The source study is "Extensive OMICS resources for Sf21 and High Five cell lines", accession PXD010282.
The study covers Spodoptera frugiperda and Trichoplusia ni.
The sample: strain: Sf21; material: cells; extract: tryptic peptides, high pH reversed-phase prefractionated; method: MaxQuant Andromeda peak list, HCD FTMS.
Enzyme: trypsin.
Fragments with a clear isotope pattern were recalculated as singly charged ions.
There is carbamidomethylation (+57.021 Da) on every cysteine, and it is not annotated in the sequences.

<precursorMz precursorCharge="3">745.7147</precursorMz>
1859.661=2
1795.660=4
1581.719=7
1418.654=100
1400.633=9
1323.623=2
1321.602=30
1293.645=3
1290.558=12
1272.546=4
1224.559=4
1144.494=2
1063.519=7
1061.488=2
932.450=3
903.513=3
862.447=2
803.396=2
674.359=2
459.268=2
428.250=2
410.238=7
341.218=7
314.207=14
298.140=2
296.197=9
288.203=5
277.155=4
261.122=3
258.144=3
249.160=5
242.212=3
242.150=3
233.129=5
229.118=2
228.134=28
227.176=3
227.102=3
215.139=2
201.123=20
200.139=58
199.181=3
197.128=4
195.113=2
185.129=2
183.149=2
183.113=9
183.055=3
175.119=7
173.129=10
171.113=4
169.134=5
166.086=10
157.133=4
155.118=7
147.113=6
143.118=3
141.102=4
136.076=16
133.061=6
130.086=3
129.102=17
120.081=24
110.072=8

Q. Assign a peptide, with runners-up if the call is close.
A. NIISILYPPYEEERNEQK - almost certain

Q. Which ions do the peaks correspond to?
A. y1-H2O = 129.102, y1-NH3 = 130.086, imm Y = 136.076, y1 = 147.113, int(IS-CO) = 173.129, int(IS-H2O) = 183.113, int(PP) = 195.113, int(II-CO) = 199.181, a2 = 200.139, int(IS) = 201.123, int(II) = 227.176, b2 = 228.134, int(YP-CO) = 233.129, int(LY-CO) = 249.160, y2-NH3 = 258.144, int(YP) = 261.122, int(LY) = 277.155, int(IIS-H2O) = 296.197, int(IIS) = 314.207, b3 = 341.218, b4-H2O = 410.238, b4 = 428.250, y5 = 674.359, y6 = 803.396, y7 = 932.450, y8 = 1061.488, y9 = 1224.559, y10 = 1321.602, y11-H2O = 1400.633, y11 = 1418.654, y12 = 1581.719

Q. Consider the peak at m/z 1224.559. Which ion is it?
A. The ion observed at m/z 1224.559 is y9. It represents the last 9 residues (YEEERNEQK), charge 1+.

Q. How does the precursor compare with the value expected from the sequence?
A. Compared with the calculated m/z (745.7146), the error amounts to +0.2 ppm.